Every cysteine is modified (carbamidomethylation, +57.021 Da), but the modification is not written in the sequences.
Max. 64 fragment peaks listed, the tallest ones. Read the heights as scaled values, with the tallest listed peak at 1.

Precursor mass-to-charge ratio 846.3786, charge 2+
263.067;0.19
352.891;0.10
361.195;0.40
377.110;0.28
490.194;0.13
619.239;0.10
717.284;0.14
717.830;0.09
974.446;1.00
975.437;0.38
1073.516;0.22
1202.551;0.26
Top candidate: DM(ox)NLEVPQSWDWR
Confidence in the match: 0.99
Modified residues: oxidation on M2
Chemical formula: C74H106N20O24S
Precursor error: +1.0 ppm
Share of listed intensity explained: 78%
Bonds covered: 6 of 12
Protein's organism: Dictyostelium discoideum
Neutral mass: 1690.743 Da
Explained peaks:
m/z 974.446: y7
m/z 361.195: y2
m/z 377.110: b3
m/z 1202.551: y9
m/z 1073.516: y8
m/z 263.067: b2
m/z 490.194: b4
m/z 619.239: b5

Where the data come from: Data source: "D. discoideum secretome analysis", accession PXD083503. In terms of species, the sample is from Dictyostelium discoideum. Cells starved 6 h at 50 million cells/mL in phosphate buffer-sorbitol with CaCl2; supernatant cleared by successive centrifugations and 0.22 µm filtration; proteins identified by ESI-LC-MS/MS on a Q Exactive. The sample: material: culture supernatant (secretome); treatment: starvation; time: 6 h; medium: phosphate buffer-sorbitol with 100 µM CaCl2. Peptides were generated by digestion with trypsin. The instrument was Q Exactive.